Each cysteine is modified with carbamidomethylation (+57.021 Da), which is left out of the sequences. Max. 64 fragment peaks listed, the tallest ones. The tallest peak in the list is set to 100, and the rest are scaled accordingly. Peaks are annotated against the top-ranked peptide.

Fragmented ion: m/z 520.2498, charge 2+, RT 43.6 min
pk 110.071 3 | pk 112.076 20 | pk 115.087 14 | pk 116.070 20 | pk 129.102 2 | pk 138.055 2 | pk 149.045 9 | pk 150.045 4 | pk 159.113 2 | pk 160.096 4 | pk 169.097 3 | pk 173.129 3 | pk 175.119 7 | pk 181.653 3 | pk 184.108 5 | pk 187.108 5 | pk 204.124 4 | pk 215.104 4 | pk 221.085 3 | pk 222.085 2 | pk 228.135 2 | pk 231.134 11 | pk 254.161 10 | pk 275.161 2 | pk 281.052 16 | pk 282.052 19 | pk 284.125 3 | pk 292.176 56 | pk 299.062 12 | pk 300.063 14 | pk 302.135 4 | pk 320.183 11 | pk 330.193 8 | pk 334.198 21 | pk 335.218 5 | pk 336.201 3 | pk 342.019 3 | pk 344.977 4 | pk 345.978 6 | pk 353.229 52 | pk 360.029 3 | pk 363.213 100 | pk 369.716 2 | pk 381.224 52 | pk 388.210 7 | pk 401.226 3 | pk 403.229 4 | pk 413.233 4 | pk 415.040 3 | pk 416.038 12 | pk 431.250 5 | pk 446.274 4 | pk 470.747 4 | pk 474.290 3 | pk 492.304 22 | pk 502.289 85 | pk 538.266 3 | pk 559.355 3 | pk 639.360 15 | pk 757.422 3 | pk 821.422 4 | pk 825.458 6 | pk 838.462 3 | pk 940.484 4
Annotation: y1 +R = 175.119; y4 +LTG = 446.274; y5 +I = 559.355; y7 +DM(+15.99) = 821.422; y7-CH4SO = 757.422
Matches:
#1 AM(+15.99)DM(+15.99)ILTGR, 0.90
Monoisotopic mass: 1038.4838 Da
Matched intensity: 3%
Bonds covered: 4 of 8
Species: Mycobacterium tuberculosis
Observed mass: 1038.485 Da

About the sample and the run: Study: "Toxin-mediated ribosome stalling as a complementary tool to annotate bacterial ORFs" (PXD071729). The specimen is from Mycobacterium tuberculosis H37Rv. The digestion used trypsin. What were the spectra measured on? Orbitrap Eclipse.